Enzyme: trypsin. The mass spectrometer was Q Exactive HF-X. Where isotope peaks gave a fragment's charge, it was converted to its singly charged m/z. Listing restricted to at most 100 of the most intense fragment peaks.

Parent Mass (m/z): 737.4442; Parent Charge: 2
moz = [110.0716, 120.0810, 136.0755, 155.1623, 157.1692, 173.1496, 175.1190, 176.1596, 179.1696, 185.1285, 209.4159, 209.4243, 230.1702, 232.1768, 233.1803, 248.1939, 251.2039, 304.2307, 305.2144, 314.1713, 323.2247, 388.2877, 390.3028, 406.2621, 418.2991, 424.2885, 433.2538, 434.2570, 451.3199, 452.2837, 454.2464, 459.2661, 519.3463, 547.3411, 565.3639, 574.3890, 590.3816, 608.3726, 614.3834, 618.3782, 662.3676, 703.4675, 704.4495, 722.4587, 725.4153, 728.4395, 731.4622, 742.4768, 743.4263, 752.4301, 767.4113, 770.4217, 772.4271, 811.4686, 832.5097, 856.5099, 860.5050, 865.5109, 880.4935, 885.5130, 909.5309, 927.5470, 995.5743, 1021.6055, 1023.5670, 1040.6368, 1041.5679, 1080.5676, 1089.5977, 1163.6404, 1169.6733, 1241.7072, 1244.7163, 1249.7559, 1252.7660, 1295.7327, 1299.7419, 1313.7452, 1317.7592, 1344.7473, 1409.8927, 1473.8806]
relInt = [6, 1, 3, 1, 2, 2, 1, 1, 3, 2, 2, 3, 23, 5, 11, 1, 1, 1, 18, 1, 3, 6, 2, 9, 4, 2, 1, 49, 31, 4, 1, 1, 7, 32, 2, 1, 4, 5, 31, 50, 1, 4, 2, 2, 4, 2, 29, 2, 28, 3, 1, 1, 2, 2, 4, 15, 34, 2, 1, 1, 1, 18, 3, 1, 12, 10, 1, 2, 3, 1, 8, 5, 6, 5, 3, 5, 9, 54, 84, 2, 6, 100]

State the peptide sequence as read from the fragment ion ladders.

The precursor sits at m/z 737.4442 with charge 2+, so the neutral mass is 1472.874 Da.

y ions in order from the C-terminus, measured from water plus a proton (19.018):
y1 451.3199: +432.3021 = K(+304.21)
y2 614.3834: +163.0635 = Y
y3 743.4263: +129.0429 = E
y4 856.5099: +113.0836 = L/I
y5 927.5470: +71.0371 = A
y6 1040.6368: +113.0898 = L/I
From the last y ion to the whole peptide (MH+): 433.24 = E with the terminal +304.21

b series, reading in from the N-terminus, initial value a proton (1.007):
b1 434.2570: +433.2497 = E with the terminal +304.21
b2 547.3411: +113.0841 = L/I
b3 618.3782: +71.0371 = A
b4 731.4622: +113.0840 = L/I
b5 860.5050: +129.0428 = E
b6 1023.5670: +163.0620 = Y
Last b ion to MH+ minus water: 432.30 = K(+304.21)

Spectrum assigned to [TMTpro]-EIAIEYK[TMTpro] (calc. 1472.874 Da). Telling L from I takes more than these masses.

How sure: confident
Explained peaks: Y immonium (136.0755), IA internal (185.1285), intact tag (305.2144), AIE internal (314.1713), a1 (406.2621), b1 (434.2570), y1 (451.3199), a2 (519.3463), b2 (547.3411), a3 (590.3816), y2 (614.3834), b3 (618.3782), a4 (703.4675), y3-H2O (725.4153), prec-H2O++ (728.4395), b4 (731.4622), y3 (743.4263), a5 (832.5097), y4 (856.5099), b5 (860.5050), y5-H2O (909.5309), y5 (927.5470), a6 (995.5743), b6 (1023.5670), y6 (1040.6368), prec (1473.8806)